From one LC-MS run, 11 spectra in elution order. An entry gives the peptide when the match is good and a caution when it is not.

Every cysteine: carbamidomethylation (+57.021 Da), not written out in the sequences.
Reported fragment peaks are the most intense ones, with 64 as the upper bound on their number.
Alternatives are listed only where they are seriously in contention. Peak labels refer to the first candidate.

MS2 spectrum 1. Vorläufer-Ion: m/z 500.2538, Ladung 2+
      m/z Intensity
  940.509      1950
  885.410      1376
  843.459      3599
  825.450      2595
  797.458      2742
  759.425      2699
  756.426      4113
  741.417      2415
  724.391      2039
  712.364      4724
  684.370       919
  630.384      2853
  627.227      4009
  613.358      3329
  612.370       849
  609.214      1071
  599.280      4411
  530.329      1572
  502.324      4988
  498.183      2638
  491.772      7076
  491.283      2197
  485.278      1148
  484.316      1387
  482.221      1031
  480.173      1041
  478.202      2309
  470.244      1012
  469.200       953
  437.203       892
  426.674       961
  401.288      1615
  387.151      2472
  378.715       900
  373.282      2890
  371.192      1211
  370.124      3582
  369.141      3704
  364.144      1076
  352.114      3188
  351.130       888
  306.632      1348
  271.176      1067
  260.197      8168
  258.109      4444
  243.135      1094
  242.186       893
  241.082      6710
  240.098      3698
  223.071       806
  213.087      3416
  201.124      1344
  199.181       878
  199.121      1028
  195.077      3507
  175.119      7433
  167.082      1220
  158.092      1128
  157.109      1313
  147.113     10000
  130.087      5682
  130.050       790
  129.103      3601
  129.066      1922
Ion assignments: y1 = 147.113, y2 = 260.197, y3 = 373.282, y4 = 502.324, y5 = 630.384, y6 = 759.425, b2 = 241.082, b3 = 370.124, b4 = 498.183, b5 = 627.227, y1-H2O = 129.103, y1-NH3 = 130.087, y2-H2O = 242.186, y4-H2O = 484.316, y5-H2O = 612.370, y5-NH3 = 613.358, y6-H2O = 741.417, b2-H2O = 223.071, b3-H2O = 352.114, b4-H2O = 480.173, b5-H2O = 609.214, a2 = 213.087, internal EQ-H2O = 240.098, internal EI = 243.135, internal EQ = 258.109, internal E(-18.01)EQ-H2O = 351.130, internal E(-18.01)EQ = 369.141, internal QEI = 371.192, internal EQE = 387.151
Possible identities: {"EE(-18.01)EQEIIK": "45%", "E(-18.01)EEQEIIK": "40%"}

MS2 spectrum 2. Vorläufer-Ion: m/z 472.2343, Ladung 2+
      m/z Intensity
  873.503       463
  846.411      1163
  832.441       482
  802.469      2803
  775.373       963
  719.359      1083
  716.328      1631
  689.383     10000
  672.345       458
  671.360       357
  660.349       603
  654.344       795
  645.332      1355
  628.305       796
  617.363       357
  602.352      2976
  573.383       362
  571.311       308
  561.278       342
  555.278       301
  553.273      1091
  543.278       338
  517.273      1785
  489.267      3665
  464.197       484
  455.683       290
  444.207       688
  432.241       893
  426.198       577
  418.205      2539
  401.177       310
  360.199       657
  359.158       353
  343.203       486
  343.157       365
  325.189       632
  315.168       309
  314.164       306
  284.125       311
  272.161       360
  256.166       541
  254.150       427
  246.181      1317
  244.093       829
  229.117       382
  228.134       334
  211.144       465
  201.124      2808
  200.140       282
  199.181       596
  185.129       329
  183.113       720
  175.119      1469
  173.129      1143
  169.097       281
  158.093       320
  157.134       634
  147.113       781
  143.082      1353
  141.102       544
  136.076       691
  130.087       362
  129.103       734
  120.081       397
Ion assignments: y1 = 175.119, y4 = 561.278, y5 = 660.349, y6 = 775.373, y7 = 846.411, b2 = 169.097, b3 = 284.125, y1-NH3 = 158.093, a2 = 141.102
Possible identities: {"PADVEWAR": "90%"}
PTMs: none | Monoisotopic mass: 942.4559 Da | Precursor mass error: -2.0 ppm | Residues whose order the peaks leave open: E5-A7

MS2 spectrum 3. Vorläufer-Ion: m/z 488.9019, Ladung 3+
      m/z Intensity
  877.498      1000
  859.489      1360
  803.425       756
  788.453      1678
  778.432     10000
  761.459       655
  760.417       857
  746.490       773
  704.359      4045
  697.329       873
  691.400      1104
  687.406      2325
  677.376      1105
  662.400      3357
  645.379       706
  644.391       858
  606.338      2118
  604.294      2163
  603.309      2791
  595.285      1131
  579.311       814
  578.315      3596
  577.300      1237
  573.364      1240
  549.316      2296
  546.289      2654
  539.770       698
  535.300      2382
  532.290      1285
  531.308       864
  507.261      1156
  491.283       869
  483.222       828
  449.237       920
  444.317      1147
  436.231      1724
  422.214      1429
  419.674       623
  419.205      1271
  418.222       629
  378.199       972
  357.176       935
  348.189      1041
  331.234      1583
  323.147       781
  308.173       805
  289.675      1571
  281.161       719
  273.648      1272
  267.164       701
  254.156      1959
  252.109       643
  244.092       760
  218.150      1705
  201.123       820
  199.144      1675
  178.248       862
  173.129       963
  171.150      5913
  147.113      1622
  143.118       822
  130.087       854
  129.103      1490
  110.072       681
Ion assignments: y9++ = 539.770, y10++ = 604.294, y11++ = 697.329, y10-H2O++ = 595.285, prec-NH3+++ = 483.222
Possible identities: {"AWEALQEAQKPR + a calcium ion in place of two protons (+37.947 Da) (site open)": "35%"}

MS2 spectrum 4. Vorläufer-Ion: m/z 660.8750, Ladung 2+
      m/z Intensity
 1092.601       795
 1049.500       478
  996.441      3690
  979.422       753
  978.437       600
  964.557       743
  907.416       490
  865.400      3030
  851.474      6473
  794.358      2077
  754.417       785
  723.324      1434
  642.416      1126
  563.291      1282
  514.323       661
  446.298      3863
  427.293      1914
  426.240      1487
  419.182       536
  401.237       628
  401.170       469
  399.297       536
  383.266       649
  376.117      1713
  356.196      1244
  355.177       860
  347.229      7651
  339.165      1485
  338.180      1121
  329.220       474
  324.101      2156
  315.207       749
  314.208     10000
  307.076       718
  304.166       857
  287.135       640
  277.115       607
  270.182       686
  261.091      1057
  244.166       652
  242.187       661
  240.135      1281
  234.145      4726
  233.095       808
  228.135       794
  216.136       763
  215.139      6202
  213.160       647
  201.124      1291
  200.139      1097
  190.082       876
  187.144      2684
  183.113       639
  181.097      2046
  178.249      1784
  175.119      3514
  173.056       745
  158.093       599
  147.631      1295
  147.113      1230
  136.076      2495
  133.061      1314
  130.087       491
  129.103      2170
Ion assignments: y1 = 175.119, y7 = 754.417, y8 = 851.474, y8++ = 426.240, y9 = 964.557, b2 = 228.135, b3 = 356.196, y1-NH3 = 158.093, b3-H2O = 338.180, b3-NH3 = 339.165, a2 = 200.139
Possible identities: {"QVQLPPGQVPTR with an M+1 precursor": "75%"}

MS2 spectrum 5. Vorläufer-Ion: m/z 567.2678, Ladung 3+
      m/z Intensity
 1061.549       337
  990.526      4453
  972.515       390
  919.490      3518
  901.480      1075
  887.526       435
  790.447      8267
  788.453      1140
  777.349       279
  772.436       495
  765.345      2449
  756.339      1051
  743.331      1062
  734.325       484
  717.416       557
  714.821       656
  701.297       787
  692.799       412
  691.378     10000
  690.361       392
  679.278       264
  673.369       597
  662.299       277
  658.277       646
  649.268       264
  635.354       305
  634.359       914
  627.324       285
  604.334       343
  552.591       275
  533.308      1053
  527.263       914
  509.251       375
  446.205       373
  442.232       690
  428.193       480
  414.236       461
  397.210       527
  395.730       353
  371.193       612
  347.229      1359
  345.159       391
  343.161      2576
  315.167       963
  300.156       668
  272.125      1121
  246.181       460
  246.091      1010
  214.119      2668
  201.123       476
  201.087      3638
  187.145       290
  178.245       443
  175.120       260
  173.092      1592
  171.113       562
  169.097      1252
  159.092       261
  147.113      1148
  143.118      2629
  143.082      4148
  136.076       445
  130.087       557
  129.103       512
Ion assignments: y1 = 147.113, y11++ = 658.277, y12++ = 714.821, y13++ = 765.345, b2 = 171.113, b12++ = 662.299, b14++ = 777.349, y1-H2O = 129.103, y1-NH3 = 130.087, y11-H2O++ = 649.268, y13-H2O++ = 756.339, a2 = 143.118, immonium Y = 136.076
Possible identities: {"GITIATAHVEYETEK, carrying a calcium ion in place of two protons (+37.947 Da) at an undetermined site": "30%"}

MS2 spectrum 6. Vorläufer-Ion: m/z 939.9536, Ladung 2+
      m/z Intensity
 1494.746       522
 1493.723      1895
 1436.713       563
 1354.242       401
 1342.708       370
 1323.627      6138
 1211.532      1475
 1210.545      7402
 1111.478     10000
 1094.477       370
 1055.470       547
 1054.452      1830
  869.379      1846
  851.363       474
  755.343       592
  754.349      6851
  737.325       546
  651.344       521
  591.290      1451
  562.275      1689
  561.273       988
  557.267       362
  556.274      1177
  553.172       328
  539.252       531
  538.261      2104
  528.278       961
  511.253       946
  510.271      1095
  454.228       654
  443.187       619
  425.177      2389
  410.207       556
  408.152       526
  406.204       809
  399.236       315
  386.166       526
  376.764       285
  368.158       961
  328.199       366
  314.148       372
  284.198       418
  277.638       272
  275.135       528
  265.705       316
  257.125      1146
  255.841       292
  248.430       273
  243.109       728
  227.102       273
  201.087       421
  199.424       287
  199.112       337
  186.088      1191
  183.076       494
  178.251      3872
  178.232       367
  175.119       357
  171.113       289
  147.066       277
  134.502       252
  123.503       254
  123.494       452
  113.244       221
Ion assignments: y1 = 175.119, y4 = 406.204, y6 = 591.290, y7 = 754.349, y8 = 869.379, y10 = 1054.452, y11 = 1111.478, y12 = 1210.545, y13 = 1323.627, y14 = 1436.713, y15 = 1493.723, b2 = 201.087, b4 = 386.166, b5 = 443.187, b6 = 556.274, y7-NH3 = 737.325, y8-H2O = 851.363, b2-H2O = 183.076, b4-H2O = 368.158, b5-H2O = 425.177, b6-H2O = 538.261, b6-NH3 = 539.252, b7-H2O = 651.344, a6 = 528.278, internal GI = 171.113, internal GQ = 186.088, internal GQG = 243.109, internal AGQ = 257.125, internal GII = 284.198, internal AGQG = 314.148
Possible identities: {"EAGQGIIVGGQN(+0.98)YGQGSSR": "99%"}
PTMs: deamidation on N12 | Monoisotopic mass: 1877.8868 Da | Precursor mass error: +3.1 ppm | Residues whose order the peaks leave open: E1-A2, G3-Q4, G10-Q11, G14-Q15, G16-S18

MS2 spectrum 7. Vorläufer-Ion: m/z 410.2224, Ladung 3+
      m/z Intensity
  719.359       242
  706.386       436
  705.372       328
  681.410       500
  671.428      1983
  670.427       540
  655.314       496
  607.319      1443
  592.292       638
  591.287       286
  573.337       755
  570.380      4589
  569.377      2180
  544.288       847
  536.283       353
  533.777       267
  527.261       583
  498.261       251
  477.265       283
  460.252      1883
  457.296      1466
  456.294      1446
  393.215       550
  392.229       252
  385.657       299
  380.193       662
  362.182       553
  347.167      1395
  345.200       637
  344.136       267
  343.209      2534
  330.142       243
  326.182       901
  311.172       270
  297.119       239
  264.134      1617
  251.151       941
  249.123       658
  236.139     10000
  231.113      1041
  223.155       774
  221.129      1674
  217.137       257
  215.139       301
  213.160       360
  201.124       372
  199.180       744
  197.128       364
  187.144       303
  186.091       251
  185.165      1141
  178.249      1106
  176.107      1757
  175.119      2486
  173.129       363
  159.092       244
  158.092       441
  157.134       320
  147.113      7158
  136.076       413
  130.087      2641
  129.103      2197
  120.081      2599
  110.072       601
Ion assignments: y1 = 175.119, y3 = 347.167, y4 = 460.252, y5 = 573.337, b2 = 251.151, b3 = 380.193, b4 = 527.261, b4++ = 264.134, b5 = 655.314, y1-NH3 = 158.092, y3-NH3 = 330.142, b3-H2O = 362.182, a2 = 223.155, immonium H = 110.072, immonium F = 120.081
Possible identities: {"HIEFQIIGDR with an M+1 precursor": "99%"}
PTMs: none | Monoisotopic mass: 1226.6408 Da | Residues whose order the peaks leave open: H1-I2, G8-D9

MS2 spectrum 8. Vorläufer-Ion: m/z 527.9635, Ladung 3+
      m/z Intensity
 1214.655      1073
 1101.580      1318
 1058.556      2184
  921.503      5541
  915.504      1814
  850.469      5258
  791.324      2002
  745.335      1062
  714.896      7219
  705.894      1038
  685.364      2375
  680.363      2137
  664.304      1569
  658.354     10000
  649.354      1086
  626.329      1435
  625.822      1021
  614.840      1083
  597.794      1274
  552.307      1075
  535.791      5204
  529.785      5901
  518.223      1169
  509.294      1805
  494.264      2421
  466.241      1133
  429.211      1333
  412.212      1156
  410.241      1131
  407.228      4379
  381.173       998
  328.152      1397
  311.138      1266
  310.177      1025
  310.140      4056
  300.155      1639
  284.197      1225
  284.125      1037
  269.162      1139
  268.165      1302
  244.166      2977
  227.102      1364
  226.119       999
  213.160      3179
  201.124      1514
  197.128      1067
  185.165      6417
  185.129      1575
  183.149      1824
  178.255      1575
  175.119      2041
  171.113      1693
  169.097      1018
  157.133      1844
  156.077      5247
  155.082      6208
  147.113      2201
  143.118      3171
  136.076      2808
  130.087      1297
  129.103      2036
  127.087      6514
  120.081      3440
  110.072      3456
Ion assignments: y1 = 156.077, y2 = 269.162, y10++ = 535.791, y13++ = 685.364, b2 = 213.160, b3 = 284.197, a2 = 185.165, immonium H = 110.072
Possible identities: {"VLALDPGHQTPALIH": "70%"}

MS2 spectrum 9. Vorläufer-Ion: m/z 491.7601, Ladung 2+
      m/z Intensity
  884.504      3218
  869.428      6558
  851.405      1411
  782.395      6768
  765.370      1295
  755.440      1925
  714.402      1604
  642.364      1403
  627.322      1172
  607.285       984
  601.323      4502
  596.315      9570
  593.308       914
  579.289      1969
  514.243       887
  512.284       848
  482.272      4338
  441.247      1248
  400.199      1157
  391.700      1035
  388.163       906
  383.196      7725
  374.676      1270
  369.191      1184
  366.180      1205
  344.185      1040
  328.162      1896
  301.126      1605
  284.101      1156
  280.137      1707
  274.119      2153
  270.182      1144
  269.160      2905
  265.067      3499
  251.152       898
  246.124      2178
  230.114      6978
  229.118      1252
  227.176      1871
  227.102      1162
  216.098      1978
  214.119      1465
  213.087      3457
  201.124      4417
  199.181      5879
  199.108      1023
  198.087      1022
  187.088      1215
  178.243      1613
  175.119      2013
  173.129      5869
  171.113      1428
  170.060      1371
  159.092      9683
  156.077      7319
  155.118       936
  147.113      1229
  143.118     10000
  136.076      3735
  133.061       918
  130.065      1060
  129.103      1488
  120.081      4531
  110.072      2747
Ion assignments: y1 = 156.077, y2 = 269.160, y4 = 482.272, y5 = 596.315, y6 = 782.395, y6++ = 391.700, y7 = 869.428, b2 = 201.124, y2-H2O = 251.152, y3-NH3 = 366.180, y5-NH3 = 579.289, y6-NH3 = 765.370, b3-H2O = 369.191, a2 = 173.129, internal NV = 214.119, internal SW-CO = 246.124, internal SW = 274.119, internal NVN = 328.162, internal SWN = 388.163, internal WNV = 400.199, internal NVNL = 441.247, internal WNVN = 514.243, immonium H = 110.072, immonium W = 159.092
Possible identities: {"LSWNVNLH": "99%"}
PTMs: none | Monoisotopic mass: 981.5032 Da | Precursor mass error: +2.5 ppm | Residues whose order the peaks leave open: V5-N6

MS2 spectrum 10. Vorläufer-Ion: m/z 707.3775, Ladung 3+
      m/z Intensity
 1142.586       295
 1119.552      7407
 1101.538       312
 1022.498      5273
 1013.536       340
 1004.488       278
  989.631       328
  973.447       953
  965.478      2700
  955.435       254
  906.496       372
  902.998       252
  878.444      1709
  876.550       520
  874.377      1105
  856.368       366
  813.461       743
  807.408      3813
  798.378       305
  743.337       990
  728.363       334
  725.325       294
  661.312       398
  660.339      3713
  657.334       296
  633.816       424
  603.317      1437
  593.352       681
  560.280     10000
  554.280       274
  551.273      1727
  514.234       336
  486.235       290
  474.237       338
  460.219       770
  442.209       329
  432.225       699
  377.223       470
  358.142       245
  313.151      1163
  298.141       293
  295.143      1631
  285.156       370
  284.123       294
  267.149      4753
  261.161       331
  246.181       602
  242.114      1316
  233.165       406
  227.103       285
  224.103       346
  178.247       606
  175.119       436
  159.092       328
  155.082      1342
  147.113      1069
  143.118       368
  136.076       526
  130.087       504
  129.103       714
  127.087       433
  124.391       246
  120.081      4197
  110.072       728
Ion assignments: y1 = 175.119, y5 = 593.352, y8 = 876.550, y9 = 989.631, b3-H2O = 298.141, immonium H = 110.072, immonium Y = 136.076, immonium W = 159.092
Possible identities: {"DTVWVNDYHLALVPAHLR with an M+1 precursor": "35%"}

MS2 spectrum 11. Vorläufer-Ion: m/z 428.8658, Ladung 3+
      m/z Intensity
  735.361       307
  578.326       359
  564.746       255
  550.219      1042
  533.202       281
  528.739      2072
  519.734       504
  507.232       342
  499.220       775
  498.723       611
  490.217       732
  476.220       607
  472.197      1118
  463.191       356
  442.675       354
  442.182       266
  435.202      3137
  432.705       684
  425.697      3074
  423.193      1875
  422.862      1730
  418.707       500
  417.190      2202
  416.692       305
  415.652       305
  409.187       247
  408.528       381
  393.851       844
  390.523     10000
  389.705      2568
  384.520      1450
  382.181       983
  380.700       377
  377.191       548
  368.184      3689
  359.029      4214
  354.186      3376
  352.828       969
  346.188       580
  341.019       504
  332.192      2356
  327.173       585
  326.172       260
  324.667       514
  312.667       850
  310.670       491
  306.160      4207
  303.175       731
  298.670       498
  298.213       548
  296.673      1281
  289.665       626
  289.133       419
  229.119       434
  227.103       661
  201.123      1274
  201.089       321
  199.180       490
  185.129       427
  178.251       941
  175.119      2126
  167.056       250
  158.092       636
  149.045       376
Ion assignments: y1 = 175.119, y2 = 306.160, y3 = 435.202, y6++ = 415.652, y7++ = 472.197, y8++ = 528.739, y8+++ = 352.828, y9+++ = 390.523, b2 = 229.119, b6 = 735.361, y1-NH3 = 158.092, y2-NH3 = 289.133, y3-H2O = 417.190, y4-NH3 = 533.202, y7-H2O++ = 463.191, y8-H2O++ = 519.734, a2 = 201.123, prec-H2O+++ = 422.862, prec-NH3+++ = 423.193
Possible identities: {"DLLLLEDEMR + a calcium ion in place of two protons (+37.947 Da) (site open)": "90%"}

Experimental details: Species: Moorella thermoacetica ATCC 39073. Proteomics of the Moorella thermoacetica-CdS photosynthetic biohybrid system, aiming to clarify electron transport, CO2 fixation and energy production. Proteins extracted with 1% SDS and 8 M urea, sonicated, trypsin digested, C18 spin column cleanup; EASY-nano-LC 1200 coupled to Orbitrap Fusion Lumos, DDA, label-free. Sample details: strain: ATCC 39073. enzyme=trypsin. Fragment spectra were generated by HCD and measured on Orbitrap Fusion Lumos.